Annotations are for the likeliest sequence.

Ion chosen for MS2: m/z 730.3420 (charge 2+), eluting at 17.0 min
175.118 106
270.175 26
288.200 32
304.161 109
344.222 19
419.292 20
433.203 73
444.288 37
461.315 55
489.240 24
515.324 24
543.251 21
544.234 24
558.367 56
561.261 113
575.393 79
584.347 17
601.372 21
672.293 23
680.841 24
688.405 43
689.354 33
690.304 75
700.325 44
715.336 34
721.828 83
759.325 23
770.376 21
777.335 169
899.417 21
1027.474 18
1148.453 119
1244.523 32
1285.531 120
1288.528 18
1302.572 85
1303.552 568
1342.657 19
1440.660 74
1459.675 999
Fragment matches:
  175.12 y1
  304.16 y2
  433.20 y3
  461.32 b1
  515.32 b2-NH3
  543.25 y4-H2O
  544.23 y4-NH3
  561.26 y4
  672.29 y5-H2O
  690.30 y5
  721.83 p-NH3²⁺
  759.33 y6-H2O
  770.38 b4
  777.34 y6
  899.42 b5
  1027.47 b6
  1459.68 p
Top candidate: [+304.2071]-RAC[+47.9847]SEQEER (0.90)
Modifications: a TMTpro tag on the N-terminus and trioxidation on C3; Elemental formula: C49[13C]7H95N17[15N]2O24S; Calculated mass: 1458.6694 Da; Precursor mass error: +0.1 ppm; Matched intensity: 56%; Bonds covered: 7 of 8; Protein: Syntaxin-16 (Stx16, Q8BVI5); Taxon: Mus musculus; Observed mass: 1458.669 Da; Order not fixed by the main ion series: A2-C3

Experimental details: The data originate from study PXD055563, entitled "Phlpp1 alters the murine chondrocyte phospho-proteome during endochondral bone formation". Source organism: Mus musculus. Sample details: material: chondrocytes; extract: total protein (unenriched); fraction: 05. enzyme=trypsin. The peptides were measured on Orbitrap Fusion Lumos.